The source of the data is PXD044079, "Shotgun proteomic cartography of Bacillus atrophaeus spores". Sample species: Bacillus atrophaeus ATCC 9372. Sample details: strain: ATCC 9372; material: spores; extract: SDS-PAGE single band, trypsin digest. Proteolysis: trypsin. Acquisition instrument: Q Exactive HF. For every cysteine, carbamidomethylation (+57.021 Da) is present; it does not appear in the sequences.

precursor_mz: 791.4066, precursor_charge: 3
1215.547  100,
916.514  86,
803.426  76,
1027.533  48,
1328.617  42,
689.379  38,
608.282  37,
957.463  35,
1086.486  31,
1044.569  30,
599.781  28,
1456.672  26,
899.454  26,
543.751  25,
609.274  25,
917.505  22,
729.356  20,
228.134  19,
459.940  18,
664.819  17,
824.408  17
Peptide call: LNTDRELDEELQINGEDKLK, 90%
Calculated mass: 2371.1867 Da
Precursor mass error: +4.7 ppm
Bonds covered: 9 of 19
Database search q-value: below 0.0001
Protein match: Uncharacterized protein (BATR1942_06510, A0ABM5LWN2)
Protein positions: 115-134
Species: Bacillus atrophaeus
Order not shown by the fragments: L1-N2, T3-E6, L7-D8, G15-K20
What each peak is: 1215.55 b10; 916.51 y8; 803.43 y7; 1027.53 y9-NH3; 1328.62 b11; 689.38 y6; 608.28 b10^2; 957.46 b8; 1086.49 b9; 1044.57 y9; 1456.67 b12; 543.75 b9^2; 729.36 b6; 228.13 b2; 664.82 b11^2